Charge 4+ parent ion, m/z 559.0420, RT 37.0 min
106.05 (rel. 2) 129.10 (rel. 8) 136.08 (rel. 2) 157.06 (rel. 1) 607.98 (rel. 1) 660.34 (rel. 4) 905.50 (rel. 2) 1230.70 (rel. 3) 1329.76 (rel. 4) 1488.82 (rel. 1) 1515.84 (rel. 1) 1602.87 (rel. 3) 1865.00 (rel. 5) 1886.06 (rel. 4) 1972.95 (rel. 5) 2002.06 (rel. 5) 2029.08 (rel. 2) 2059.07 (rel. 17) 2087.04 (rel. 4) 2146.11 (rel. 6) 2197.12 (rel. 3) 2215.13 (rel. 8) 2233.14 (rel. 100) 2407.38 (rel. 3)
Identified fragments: 1230.70 [y9] | 1329.76 [y10 +V] | 1515.84 [y11 +W] | 1602.87 [y12 +S] | 1865.00 [y14 +YV] | 2002.06 [y15 +H] | 2059.07 [y16 +G] | 2146.11 [y17 +S] | 2087.04 [b17] | 129.10 [y1-H2O] | 157.06 [b2-H2O] | 2233.14 [prec] | 136.08 [Imm-Y]
Assignment: SSGHYVSWVKRKQDEWIK, probability 99%
Chemical formula: C102H153N29O28 | Theoretical neutral mass: 2232.1440 Da | Intensity explained: 82% | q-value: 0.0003 | From protein: Ubiquitin carboxyl-terminal hydrolase 14 (USP14, Q0IIF7) | Protein positions: 432-449 | Neutral mass: 2232.139 Da | Residues the ladder does not order: Y5-V6, K10-I17

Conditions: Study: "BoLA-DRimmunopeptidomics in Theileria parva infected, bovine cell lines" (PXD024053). Material from Bos taurus was analysed. Enzyme: none (no digestion step).